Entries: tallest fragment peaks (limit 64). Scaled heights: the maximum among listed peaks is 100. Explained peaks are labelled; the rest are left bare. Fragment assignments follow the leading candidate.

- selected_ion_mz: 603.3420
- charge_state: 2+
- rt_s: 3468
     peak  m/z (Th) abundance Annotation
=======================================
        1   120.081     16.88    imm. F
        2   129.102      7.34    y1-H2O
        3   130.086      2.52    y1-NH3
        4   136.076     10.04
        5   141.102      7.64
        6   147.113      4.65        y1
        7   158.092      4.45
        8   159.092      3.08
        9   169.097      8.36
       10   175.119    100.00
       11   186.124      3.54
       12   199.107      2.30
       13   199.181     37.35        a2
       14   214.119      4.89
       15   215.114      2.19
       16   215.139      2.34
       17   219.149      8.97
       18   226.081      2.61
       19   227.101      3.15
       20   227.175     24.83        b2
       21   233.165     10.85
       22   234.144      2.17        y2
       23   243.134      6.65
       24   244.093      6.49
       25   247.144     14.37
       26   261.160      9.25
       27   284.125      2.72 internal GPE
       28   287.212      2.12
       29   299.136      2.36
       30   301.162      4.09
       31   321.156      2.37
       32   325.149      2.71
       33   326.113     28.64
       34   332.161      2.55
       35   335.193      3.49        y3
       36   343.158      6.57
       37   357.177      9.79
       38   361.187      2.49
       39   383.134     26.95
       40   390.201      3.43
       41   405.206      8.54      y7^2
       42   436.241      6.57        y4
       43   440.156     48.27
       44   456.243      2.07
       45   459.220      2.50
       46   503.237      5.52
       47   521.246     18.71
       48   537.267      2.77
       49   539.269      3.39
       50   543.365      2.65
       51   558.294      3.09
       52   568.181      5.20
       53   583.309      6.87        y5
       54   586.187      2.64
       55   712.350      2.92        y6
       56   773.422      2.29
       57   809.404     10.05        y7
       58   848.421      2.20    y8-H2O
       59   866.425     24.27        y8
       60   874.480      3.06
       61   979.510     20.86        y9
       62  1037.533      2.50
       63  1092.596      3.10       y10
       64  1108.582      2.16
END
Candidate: ILLGPEFTTSK
Match confidence: almost certain
Molecular formula: C56H92N12O17
Calculated monoisotopic mass: 1204.6703 Da
Precursor mass error: -0.7 ppm
Explained intensity: 31%
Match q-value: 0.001
Order taken from the database: none

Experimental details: Sample conditions: organism: Undaria pinnatifida; medium: Provasoli enriched seawater; extract: acid-extracted histones, in-gel trypsin digest; method: Orbitrap Astral, data-dependent acquisition. Proteins were digested with trypsin. Ion dissociation was performed by HCD.